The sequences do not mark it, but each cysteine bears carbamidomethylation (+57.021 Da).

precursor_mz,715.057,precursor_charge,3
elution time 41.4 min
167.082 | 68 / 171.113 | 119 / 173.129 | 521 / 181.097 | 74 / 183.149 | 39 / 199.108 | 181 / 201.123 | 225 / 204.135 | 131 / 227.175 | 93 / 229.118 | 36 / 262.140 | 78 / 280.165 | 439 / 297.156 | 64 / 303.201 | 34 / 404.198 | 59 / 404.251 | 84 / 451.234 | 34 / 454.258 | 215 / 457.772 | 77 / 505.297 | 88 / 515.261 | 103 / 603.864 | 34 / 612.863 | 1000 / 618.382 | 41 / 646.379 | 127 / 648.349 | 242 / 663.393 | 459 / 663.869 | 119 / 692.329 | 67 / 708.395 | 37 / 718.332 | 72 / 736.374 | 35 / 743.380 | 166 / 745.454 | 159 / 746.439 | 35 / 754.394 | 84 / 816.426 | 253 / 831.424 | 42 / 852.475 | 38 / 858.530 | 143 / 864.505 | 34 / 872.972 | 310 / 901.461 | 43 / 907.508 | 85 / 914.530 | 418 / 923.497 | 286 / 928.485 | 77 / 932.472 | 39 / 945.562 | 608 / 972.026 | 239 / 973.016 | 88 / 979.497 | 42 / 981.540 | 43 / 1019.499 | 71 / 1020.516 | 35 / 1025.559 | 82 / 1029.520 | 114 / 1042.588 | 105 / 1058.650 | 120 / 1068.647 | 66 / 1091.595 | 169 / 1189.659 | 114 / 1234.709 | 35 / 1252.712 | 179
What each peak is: 204.135 = y2 +GK; 303.201 = y3 +V; 404.251 = y4 +T; 505.297 = y5 +T; 618.382 = y6 +L; 746.439 = y7 +Q; 914.530 = y9 +PA; 457.772 = y9^2; 1042.588 = y10 +Q; 1189.659 = y11 +F; 663.869 = y12^2 +H; 816.426 = y15^2 +GFT; 872.972 = y16^2 +L; 923.497 = y17^2 +T; 972.026 = y18^2 +P; 648.349 = y18^3; 201.123 = b2 +SL; 1025.559 = y10-NH3; 280.165 = b3-H2O; 754.394 = b14-H2O^2; 173.129 = a2; 297.156 = internal QPA
Peptide matches:
1. SLPTLGFTHFQPAQLTTVGK: 99%
Formula: C99H155N25O28; Theoretical neutral mass: 2142.1473 Da; Bond coverage: 14 of 19; Order not shown by the fragments: S1-L2, G6-T8, P12-A13, G19-K20

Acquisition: Origin (species): Homo sapiens. Experimental condition: run type: fraction series; strain: Hep3B; material: cells; health: hepatocellular carcinoma; method: Q Exactive, data-dependent LC-MS/MS; fraction: fraction 19. The data were collected using HCD fragmentation.